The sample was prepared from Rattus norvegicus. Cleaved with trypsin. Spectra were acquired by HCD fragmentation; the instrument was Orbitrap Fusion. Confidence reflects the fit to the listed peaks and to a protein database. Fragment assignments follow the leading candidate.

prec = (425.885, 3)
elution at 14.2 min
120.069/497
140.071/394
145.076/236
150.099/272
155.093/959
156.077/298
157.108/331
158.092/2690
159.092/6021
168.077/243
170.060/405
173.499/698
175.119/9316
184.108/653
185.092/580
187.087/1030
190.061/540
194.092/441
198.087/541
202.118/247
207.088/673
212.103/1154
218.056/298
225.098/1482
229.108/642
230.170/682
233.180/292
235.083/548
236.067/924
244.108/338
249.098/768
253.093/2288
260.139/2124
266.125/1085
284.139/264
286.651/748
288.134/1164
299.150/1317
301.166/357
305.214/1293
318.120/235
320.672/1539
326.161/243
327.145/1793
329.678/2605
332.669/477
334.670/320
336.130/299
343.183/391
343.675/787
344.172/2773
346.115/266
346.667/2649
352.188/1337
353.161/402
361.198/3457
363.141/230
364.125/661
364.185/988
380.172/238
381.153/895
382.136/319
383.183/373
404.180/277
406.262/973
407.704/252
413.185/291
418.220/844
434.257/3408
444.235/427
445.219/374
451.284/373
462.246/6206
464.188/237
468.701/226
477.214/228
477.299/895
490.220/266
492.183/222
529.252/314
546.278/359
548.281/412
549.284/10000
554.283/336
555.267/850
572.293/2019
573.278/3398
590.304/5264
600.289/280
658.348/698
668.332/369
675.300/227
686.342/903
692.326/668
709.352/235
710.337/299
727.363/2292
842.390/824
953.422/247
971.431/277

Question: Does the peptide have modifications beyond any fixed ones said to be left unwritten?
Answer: Yes, namely a TMTpro tag on the N-terminus.

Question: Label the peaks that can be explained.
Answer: 175.119 (y1 +R) | 361.198 (y2 +W) | 462.246 (y3 +T) | 590.304 (y4 +Q) | 727.363 (y5 +H) | 364.185 (y5++) | 842.390 (y6 +D) | 434.257 (b1 +(tmtpro)-E) | 549.284 (b2 +D) | 686.342 (b3 +H) | 343.675 (b3++) | 407.704 (b4++ +Q) | 157.108 (y1-H2O) | 158.092 (y1-NH3) | 344.172 (y2-NH3) | 444.235 (y3-H2O) | 445.219 (y3-NH3) | 572.293 (y4-H2O) | 573.278 (y4-NH3) | 286.651 (y4-H2O++) | 709.352 (y5-H2O) | 710.337 (y5-NH3) | 413.185 (y6-NH3++) | 668.332 (b3-H2O) | 334.670 (b3-H2O++) | 406.262 (a1) | 658.348 (a3) | 225.098 (int(DH-CO)) | 253.093 (int(DH)) | 260.139 (int(TW-CO)) | 266.125 (int(HQ)) | 288.134 (int(TW)) | 381.153 (int(DHQ)) | 159.092 (immonium W) | 305.214 (tag ion)

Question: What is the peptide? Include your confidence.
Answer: (tmtpro)-EDHQTWR
Estimated confidence: very strong

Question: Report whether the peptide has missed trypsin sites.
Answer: Zero missed sites.

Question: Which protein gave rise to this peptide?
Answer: Solute carrier family 12 member 5 (Slc12a5, Q63633), residues 806 to 812.

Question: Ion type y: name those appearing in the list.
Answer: y1, y2, y3, y4, y5 and y6.